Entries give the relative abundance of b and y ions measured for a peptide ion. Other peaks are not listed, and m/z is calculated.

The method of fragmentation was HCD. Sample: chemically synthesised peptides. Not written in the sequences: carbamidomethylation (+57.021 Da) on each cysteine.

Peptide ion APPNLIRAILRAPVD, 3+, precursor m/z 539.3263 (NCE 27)
169.097 10 b2
675.914 3 y12++
724.441 100 y13++
772.967 4 y14++

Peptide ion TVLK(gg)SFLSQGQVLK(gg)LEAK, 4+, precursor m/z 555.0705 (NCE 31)
147.113 32 y1
201.123 100 b2
218.150 36 y2
314.207 6 b3
347.193 16 y3
395.727 5 b6++
408.253 15 y6++
457.787 7 y7++
460.277 43 y4
550.327 10 y9++
554.646 6 y14+++
635.358 10 y15+++
652.354 6 b11++
657.872 47 y11++
667.377 15 b16+++
673.053 19 y16+++
702.414 62 y5
714.414 26 y12++
790.446 21 b6
815.499 90 y6
831.465 12 y14++
914.567 49 y7
1042.625 11 y8
1099.647 41 y9

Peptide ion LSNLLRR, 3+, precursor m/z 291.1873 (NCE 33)
175.119 100 y1
222.656 4 y3++
279.198 10 y4++
315.166 8 b3
331.220 5 y2
336.219 15 y5++
379.735 60 y6++
444.304 7 y3
557.388 5 y4

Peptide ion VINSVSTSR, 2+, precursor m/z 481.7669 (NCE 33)
175.119 8 y1
213.160 12 b2
327.203 2 b3
363.199 2 y3
450.231 25 y4
549.299 12 y5
636.331 24 y6
750.374 100 y7
863.458 7 y8

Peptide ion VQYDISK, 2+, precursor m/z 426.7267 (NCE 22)
147.113 2 y1
228.134 34 b2
234.145 7 y2
347.229 5 y3
377.193 8 y6++
462.256 5 y4
625.319 100 y5
753.378 29 y6

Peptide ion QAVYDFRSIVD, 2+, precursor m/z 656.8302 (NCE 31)
134.045 10 y1
200.103 59 b2
233.113 34 y2
299.171 51 b3
433.229 1 y4
462.235 1 b4
484.235 2 b8++
540.777 2 b9++
577.262 1 b5
589.330 12 y5
590.311 6 b10++
736.399 82 y6
851.426 53 y7
880.431 1 b7
967.463 3 b8
1014.489 100 y8
1080.547 6 b9
1113.557 64 y9
1184.595 13 y10

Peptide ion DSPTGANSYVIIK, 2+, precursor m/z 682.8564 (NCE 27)
147.113 6 y1
203.066 3 b2
260.197 7 y2
373.281 5 y3
401.167 2 b4
458.188 1 b5
472.349 2 y4
529.225 2 b6
533.301 1 y10++
581.827 100 y11++
625.343 2 y12++
635.413 1 y5
722.445 3 y6
836.488 6 y7
907.525 4 y8
964.546 12 y9
1065.594 7 y10
1162.647 3 y11

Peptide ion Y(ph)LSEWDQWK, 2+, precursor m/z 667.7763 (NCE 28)
147.113 6 y1
333.192 12 y2
357.121 19 b2
444.153 8 b3
461.251 7 y3
546.261 1 y8++
573.196 1 b4
576.278 15 y4
762.357 34 y5
891.400 24 y6
978.432 100 y7
1091.516 5 y8

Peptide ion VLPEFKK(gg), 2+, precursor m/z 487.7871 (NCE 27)
213.160 10 b2
261.156 2 y1
381.711 100 y5++
389.251 2 y2
438.253 3 y6++
536.319 8 y3
665.362 4 y4
762.414 42 y5

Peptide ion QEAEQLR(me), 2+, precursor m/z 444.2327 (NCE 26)
189.135 33 y1
258.108 17 b2
280.164 4 y4++
302.219 43 y2
315.682 15 y5++
329.146 8 b3
430.277 86 y3
559.320 48 y4
630.357 100 y5
759.400 12 y6

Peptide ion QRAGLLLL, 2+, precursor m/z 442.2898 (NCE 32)
132.102 21 y1
245.186 16 y2
285.167 2 b2
320.200 1 b6++
413.226 2 b4
526.310 36 b5
639.394 100 b6
752.478 20 b7

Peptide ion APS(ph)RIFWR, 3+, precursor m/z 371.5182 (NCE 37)
169.097 4 b2
175.119 100 y1
361.198 44 y2
389.230 24 y5++
508.267 63 y3
621.351 43 y4

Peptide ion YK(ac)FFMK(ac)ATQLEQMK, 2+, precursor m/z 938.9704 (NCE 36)
147.113 8 y1
278.153 15 y2
334.176 100 b2
406.212 16 y3
481.245 44 b3
535.254 21 y4
648.339 24 y5
759.353 6 b5
776.397 7 y6
877.445 22 y7
929.459 4 b6
948.482 24 y8
1101.544 5 b8
1118.587 16 y9
1249.628 8 y10
1543.765 5 y12